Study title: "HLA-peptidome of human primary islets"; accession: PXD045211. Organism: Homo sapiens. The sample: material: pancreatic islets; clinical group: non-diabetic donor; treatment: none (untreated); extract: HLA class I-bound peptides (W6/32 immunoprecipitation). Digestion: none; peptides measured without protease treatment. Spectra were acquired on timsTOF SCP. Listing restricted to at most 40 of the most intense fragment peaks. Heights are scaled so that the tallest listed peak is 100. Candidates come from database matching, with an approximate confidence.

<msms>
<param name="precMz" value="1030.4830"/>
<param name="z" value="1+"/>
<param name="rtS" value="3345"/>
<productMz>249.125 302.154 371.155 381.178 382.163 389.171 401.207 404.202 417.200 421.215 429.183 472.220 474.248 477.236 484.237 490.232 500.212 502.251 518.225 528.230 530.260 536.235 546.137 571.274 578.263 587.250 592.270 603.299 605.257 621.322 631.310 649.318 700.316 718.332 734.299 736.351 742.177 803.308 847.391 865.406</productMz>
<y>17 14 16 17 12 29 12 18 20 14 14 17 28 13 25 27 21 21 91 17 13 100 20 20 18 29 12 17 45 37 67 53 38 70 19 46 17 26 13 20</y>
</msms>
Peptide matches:
1. FTATDLSEF | 99%
Precursor mass error: +9.9 ppm
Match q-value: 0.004
Protein: 3-ketoacyl-CoA thiolase, mitochondrial (ACAA2, P42765)
Species: Homo sapiens
Neutral mass: 1029.476 Da
Residues the ladder does not order: F1-T2, A3-T4
Fragment assignments: 249.125 -> b2 | 382.163 -> y3 | 389.171 -> int(TATD) | 401.207 -> int(ATDL) | 417.200 -> int(TDLS) | 421.215 -> b4 | 477.236 -> y4-H2O | 518.225 -> b5-H2O | 536.235 -> b5 | 592.270 -> y5-H2O | 621.322 -> a6 | 631.310 -> b6-H2O | 649.318 -> b6 | 718.332 -> b7-H2O | 736.351 -> b7 | 847.391 -> b8-H2O | 865.406 -> b8